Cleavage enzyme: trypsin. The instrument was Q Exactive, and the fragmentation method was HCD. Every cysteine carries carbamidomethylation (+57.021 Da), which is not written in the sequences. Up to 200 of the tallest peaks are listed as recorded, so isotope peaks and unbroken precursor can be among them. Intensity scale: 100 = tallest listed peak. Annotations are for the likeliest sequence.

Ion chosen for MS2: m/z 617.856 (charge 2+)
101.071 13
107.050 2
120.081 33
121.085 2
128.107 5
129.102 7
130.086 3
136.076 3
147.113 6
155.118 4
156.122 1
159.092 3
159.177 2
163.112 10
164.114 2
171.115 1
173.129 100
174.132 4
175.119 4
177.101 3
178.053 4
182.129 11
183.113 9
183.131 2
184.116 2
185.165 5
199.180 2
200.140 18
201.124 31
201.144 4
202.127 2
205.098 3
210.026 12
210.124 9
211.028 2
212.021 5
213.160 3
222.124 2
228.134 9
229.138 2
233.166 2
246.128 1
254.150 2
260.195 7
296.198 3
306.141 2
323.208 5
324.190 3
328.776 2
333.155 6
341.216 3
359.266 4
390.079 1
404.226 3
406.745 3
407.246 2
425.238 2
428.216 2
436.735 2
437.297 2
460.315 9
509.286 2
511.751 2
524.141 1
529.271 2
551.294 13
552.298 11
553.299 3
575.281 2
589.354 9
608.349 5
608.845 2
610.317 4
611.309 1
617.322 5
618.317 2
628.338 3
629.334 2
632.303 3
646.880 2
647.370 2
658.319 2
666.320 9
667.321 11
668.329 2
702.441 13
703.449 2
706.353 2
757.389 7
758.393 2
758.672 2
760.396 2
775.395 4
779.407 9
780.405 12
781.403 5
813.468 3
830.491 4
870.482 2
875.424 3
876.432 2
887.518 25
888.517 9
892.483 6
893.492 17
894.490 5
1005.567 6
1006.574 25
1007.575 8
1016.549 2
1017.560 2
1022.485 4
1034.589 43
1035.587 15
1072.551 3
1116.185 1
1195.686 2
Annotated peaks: 147.113 -> y1 | 260.195 -> y2 | 359.266 -> y3 | 460.315 -> y4 | 589.354 -> y5 | 702.441 -> y6 | 830.491 -> y7 | 887.518 -> y8 | 1034.589 -> y9 | 201.124 -> b2 | 775.395 -> b7 | 129.102 -> y1-H2O | 130.086 -> y1-NH3 | 813.468 -> y7-NH3 | 406.745 -> y7-H2O 2+ | 870.482 -> y8-NH3 | 1017.560 -> y9-NH3 | 509.286 -> y9-NH3 2+ | 183.113 -> b2-H2O | 628.338 -> b6-H2O | 757.389 -> b7-H2O | 173.129 -> a2 | 177.101 -> int. FG-CO | 205.098 -> int. FG | 333.155 -> int. FGQ | 428.216 -> int. GQLE | 101.071 -> imm(Q) | 120.081 -> imm(F) | 121.085 -> imm(F) isotope | 174.132 -> a2 isotope | 184.116 -> b2-H2O isotope | 202.127 -> b2 isotope | 407.246 -> y7-H2O 2+ isotope | 703.449 -> y6 isotope | 758.393 -> b7-H2O isotope | 888.517 -> y8 isotope | 1035.587 -> y9 isotope
Rank 1: TVFGQLETVLK (99%)
Share of listed intensity explained: 52%; Backbone bonds with an ion: 9 of 10; Observed mass: 1233.697 Da; Residues the ladder does not order: T1-V2
Probable second peptide in the scan: VLFDKDVNER (2+, m/z 617.82): 175.119 -> y1 | 213.160 -> b2 | 632.303 -> y5 | 760.396 -> y6 | 875.424 -> y7 | 1022.485 -> y8